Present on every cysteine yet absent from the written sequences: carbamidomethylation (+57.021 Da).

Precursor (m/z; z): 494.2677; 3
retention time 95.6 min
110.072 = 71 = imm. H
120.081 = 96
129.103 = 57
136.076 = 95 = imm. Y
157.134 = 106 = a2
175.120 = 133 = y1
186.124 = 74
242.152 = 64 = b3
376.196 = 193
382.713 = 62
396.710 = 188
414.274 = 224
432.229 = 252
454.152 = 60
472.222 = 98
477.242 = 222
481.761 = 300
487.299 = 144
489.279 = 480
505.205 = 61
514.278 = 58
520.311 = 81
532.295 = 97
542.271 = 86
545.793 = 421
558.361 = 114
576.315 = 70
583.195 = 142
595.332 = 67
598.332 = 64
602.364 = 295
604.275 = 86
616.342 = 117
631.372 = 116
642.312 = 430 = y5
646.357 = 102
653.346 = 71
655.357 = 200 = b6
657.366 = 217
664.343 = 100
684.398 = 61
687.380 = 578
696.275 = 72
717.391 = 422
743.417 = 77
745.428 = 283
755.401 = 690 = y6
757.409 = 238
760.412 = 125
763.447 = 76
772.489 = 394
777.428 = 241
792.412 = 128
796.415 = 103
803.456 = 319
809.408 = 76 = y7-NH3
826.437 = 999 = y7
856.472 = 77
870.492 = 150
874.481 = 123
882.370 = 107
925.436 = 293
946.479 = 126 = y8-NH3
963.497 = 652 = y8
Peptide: ALGYLHALGICHR
ID confidence: 0.99
Molecular formula: C66H105N21O16S | Monoisotopic mass: 1479.7769 Da | Precursor error: +3.0 ppm | Intensity explained: 30% | Backbone bonds with an ion: 6 of 12 | Taxon: Toxoplasma gondii | Observed mass: 1479.781 Da | Residues the ladder does not order: A1-G3, Y4-L5, G9-H12
Further peaks fit a co-eluting peptide: TCKDVYDLLNSR [z=3] - 376.196: y3 | 489.279: y4 | 505.205: b4 | 602.364: y5 | 604.275: b5 | 717.391: y6 | 882.370: b7

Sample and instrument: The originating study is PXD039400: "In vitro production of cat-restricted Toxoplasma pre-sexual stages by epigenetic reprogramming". The study covers Homo sapiens and Toxoplasma gondii RH. Proteins were proteolysed with trypsin. The instrument used was Q Exactive HF.